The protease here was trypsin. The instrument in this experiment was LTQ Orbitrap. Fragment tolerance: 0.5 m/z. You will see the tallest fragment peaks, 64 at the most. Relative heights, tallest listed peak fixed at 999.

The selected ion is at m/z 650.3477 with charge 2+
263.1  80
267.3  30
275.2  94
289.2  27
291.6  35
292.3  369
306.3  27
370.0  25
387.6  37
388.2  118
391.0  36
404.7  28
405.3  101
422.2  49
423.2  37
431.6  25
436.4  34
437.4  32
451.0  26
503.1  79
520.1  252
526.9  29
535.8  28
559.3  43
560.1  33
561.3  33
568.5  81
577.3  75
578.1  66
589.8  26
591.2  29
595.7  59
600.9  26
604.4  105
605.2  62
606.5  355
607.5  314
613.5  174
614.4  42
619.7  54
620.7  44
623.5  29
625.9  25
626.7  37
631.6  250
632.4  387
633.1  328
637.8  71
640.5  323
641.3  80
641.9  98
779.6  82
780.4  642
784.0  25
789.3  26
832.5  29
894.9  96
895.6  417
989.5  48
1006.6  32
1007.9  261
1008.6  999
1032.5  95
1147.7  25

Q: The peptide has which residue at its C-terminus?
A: K = lysine.

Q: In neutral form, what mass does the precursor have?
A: Multiplying (m/z − 1.00728) by 2 gives a neutral mass of 1298.681 Da.

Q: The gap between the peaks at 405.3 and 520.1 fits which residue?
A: Spacing 114.8 -> aspartate (D), residue mass 115.0.

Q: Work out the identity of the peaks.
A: 780.4 y8, 895.6 y9 +D, 1008.6 y10 +L, 292.3 b2 +YQ, 405.3 b3 +L, 520.1 b4 +D, 789.3 b7 +PTA, 989.5 b9 +SI, 1147.7 b11 +SA, 275.2 b2-NH3, 388.2 b3-NH3, 503.1 b4-NH3

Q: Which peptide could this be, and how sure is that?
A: YQLDPTASISAK(+6)
Assignment confidence: very high, 99%

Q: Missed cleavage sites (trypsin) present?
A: None present.